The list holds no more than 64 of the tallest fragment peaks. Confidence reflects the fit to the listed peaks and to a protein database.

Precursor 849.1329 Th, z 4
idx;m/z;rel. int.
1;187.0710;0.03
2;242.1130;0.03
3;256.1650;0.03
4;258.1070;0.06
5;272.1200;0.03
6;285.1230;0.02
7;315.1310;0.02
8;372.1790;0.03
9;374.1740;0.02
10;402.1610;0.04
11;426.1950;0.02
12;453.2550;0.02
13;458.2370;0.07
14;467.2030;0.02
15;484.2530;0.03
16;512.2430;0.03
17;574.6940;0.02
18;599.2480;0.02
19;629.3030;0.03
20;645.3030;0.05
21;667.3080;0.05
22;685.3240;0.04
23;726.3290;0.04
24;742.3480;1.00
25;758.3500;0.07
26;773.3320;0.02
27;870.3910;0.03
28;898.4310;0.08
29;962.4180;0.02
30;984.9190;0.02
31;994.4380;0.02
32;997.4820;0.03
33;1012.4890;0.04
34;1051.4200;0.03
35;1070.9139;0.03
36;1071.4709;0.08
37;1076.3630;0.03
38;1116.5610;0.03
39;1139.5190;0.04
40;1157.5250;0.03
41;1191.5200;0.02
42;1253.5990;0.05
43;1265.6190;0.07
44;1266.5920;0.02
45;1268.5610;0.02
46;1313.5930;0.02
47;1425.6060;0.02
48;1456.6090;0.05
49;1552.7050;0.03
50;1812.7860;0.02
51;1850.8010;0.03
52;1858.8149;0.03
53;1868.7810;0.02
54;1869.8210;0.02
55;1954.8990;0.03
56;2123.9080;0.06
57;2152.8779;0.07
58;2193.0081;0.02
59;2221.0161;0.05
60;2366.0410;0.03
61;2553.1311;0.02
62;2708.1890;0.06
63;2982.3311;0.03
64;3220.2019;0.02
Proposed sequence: GEAGSP(+15.99)GIP(+15.99)GP(+15.99)KGEDGKDGSP(+15.99)GEP(+15.99)GANGVP(+15.99)GNPGER
Match confidence: long shot
Could also be: n/a
Peak labels: 187.0710 is b2 | 242.1130 is internal P(+15.99)GA | 258.1070 is b3 | 285.1230 is internal P(+15.99)GN | 315.1310 is b4 | 402.1610 is b5 | 458.2370 is y4 | 629.3030 is y6 | 667.3080 is b8-H2O | 685.3240 is b8 | 742.3480 is y7 | 898.4310 is y9 | 1012.4890 is y10 | 1191.5200 is b26 2+ | 1253.5990 is y13 | 1268.5610 is b28-NH3 2+ | 1552.7050 is y16 | 1954.8990 is b21 | 2123.9080 is b23-NH3 | 2553.1311 is b28

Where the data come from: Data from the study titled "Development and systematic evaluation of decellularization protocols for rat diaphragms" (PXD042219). Material from Rattus norvegicus was analysed. Digested with trypsin. Spectra were acquired on impact II.